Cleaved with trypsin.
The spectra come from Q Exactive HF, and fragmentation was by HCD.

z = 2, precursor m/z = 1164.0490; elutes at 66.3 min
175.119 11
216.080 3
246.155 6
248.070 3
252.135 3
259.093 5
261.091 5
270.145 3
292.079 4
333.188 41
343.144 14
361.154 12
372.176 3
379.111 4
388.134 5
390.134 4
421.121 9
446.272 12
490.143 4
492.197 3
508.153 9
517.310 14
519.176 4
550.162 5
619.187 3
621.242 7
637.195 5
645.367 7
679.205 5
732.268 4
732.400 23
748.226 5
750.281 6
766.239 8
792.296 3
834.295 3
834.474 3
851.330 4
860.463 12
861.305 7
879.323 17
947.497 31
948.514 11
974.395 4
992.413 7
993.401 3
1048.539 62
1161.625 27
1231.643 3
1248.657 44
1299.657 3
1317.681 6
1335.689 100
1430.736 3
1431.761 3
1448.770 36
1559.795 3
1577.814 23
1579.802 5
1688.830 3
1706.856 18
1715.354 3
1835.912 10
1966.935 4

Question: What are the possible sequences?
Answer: LSC[Carbamidomethyl]MEEEISSLTSQSQAISAR
ID confidence: almost certain, 99%

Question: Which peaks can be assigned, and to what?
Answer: y1 = 175.119; y2 = 246.155; internal-SC[Carbamidomethyl] = 248.070; internal-EE = 259.093; internal-ME = 261.091; internal-C[Carbamidomethyl]M = 292.079; y3 = 333.188; b3-H2O = 343.144; b3 = 361.154; internal-EEI = 372.176; internal-SC[Carbamidomethyl]M = 379.111; internal-EEE = 388.134; internal-MEE = 390.134; internal-C[Carbamidomethyl]ME = 421.121; y4 = 446.272; b4 = 492.197; internal-SC[Carbamidomethyl]ME = 508.153; y5 = 517.310; internal-MEEE = 519.176; internal-C[Carbamidomethyl]MEE = 550.162; b5 = 621.242; y6 = 645.367; b6-H2O = 732.268; y7 = 732.400; b6 = 750.281; a7 = 851.330; y8 = 860.463; b7-H2O = 861.305; b7 = 879.323; y9 = 947.497; b8-H2O = 974.395; b8 = 992.413; y10 = 1048.539; y11 = 1161.625; y12 = 1248.657; y13-H2O = 1317.681; y13 = 1335.689; y14 = 1448.770; y15-H2O = 1559.795; y15 = 1577.814; y16-H2O = 1688.830; y16 = 1706.856; y17 = 1835.912; y18 = 1966.935

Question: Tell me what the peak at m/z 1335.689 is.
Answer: m/z 1335.689 = y13; the last 13 residues (SSLTSQSQAISAR), charge 1+.

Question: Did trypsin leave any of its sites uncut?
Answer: Zero.

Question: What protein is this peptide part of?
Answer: PDZ and LIM domain protein Zasp (Zasp52, A1ZA47), residues 1748 to 1768.

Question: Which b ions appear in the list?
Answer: b3, b4, b5, b6, b7 and b8.